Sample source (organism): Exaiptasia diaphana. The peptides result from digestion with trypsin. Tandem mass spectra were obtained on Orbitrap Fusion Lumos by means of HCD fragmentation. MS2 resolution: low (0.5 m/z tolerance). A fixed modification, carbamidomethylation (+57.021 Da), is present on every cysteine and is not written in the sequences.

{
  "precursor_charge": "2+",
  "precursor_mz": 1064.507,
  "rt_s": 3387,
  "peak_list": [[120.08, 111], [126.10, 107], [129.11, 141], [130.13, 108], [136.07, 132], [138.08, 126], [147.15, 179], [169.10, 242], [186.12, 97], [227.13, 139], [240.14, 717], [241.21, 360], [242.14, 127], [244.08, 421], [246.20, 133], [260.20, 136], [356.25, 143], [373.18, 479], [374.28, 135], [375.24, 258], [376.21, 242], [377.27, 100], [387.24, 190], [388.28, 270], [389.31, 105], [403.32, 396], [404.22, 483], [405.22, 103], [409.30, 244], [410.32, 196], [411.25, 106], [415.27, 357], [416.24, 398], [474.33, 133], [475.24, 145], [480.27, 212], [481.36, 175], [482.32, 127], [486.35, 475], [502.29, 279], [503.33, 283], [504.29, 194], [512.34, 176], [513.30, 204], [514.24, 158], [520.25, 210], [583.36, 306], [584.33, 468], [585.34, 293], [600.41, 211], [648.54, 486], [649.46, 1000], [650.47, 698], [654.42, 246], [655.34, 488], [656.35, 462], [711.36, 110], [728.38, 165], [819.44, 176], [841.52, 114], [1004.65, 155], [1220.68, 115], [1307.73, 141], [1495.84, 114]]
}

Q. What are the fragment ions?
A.
- 147.15: y1 +K
- 260.20: y2 +L
- 486.35: y4 +PE
- 600.41: y5 +N
- 728.38: y6 +Q
- 841.52: y7 +I
- 1004.65: y8 +Y
- 1220.68: y10 +SE
- 1307.73: y11 +S
- 654.42: y11(2+)
- 1495.84: y13 +ST
- 244.08: b2 +NE
- 373.18: b3 +E
- 520.25: b4 +F
- 129.11: y1-H2O
- 583.36: y5-NH3
- 711.36: y6-NH3
- 227.13: b2-NH3
- 356.25: b3-NH3
- 502.29: b4-H2O
- 503.33: b4-NH3
- 120.08: imm F
- 136.07: imm Y
- 374.28: b3 isotope

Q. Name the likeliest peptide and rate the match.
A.
1) NEEFLSTSSEYIQNPELK - 99%

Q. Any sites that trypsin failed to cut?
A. Missed cleavages: none.

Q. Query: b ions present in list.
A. b2, b3 and b4.